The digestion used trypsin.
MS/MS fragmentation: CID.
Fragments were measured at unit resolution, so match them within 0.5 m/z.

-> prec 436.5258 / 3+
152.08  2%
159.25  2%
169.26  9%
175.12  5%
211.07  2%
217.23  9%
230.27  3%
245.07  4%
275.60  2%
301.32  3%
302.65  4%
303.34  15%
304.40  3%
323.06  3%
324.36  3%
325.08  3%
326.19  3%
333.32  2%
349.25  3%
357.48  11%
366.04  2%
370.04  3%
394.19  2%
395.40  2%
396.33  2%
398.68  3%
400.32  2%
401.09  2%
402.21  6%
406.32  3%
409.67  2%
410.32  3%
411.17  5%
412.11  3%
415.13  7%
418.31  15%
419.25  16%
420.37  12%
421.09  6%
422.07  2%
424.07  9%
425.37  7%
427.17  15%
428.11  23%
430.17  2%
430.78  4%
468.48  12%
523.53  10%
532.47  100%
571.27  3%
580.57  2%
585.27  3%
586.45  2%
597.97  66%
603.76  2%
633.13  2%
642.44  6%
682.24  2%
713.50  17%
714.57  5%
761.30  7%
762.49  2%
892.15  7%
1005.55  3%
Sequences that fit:
* M(+15.99)GVDLDNEDQR (probable)
Modifications: oxidation on M1 | Formula: C50H82N16O23S | Theoretical neutral mass: 1306.5459 Da | Mass error: +7.4 ppm | Protein: Oligopeptide transport system ATP-binding protein (SAMN02745229_00300, A0A1M5QFY1) | Organism: Butyrivibrio fibrisolvens | Measured neutral mass: 1306.556 Da | Order taken from the database: M1-D4
Matched peaks: 532.47 -> b(5), 419.25 -> b(4), 418.31 -> y(3), 303.34 -> y(2), 761.30 -> b(7), 175.12 -> y(1), 324.36 -> b(6)^2, 1005.55 -> b(9), 400.32 -> y(3)-H2O, 762.49 -> b(7) iso1